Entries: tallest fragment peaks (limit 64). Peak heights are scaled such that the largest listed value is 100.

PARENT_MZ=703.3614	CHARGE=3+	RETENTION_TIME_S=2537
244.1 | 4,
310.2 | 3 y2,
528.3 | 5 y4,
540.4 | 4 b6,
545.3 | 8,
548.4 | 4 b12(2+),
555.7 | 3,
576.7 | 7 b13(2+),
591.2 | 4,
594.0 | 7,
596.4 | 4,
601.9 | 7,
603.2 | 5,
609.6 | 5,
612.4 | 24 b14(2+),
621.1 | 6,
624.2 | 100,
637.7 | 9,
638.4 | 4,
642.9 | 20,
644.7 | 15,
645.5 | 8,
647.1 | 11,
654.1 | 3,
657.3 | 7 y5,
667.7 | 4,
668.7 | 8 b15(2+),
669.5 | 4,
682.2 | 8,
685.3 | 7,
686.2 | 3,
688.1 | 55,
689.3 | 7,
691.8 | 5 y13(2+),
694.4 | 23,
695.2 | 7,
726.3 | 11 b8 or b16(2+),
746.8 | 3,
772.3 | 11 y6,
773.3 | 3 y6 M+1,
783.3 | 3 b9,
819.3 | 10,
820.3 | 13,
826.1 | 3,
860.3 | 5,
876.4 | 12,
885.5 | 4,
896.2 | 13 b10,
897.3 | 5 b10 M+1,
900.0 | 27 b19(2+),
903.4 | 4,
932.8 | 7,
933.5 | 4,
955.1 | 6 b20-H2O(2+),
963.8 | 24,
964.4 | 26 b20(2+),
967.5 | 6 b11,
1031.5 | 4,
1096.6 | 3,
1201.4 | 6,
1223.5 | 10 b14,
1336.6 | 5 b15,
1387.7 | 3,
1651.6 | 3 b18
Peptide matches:
- IGIGAQSVGIAQGAIDEAM(ox)KY (confidence 0.99)
Molecular formula: C91H150N24O31S
Calculated mass: 2107.0620 Da
Share of listed intensity explained: 31%
Bond coverage: 14 of 20
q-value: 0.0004
Protein: Acyl-CoA dehydrogenase (acdA_1, A0A136WBL6)
Taxon: Anaerotignum neopropionicum
Cleavage: one end was not made by the enzyme

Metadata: Organisms in this study: Acetobacterium wieringae and Anaerotignum neopropionicum DSM 3847. Recorded for this sample: strain: Acetobacterium wieringae strain JM + Anaerotignum neopropionicum DSM 3847; material: cell pellet; treatment: carbon monoxide with 20 mM acetate; medium: basal medium with 1 mM formate, 0.1 g/L yeast extract, 20 mM acetate, CO/N2/CO2 (50:30:20) headspace; time: day 15; extract: SDS lysate, in-gel trypsin digest; fraction: gel slice 3. Protease used: trypsin. Instrument = LTQ Orbitrap; fragmentation = CID. Low-resolution MS/MS; allow 0.5 m/z on fragment masses.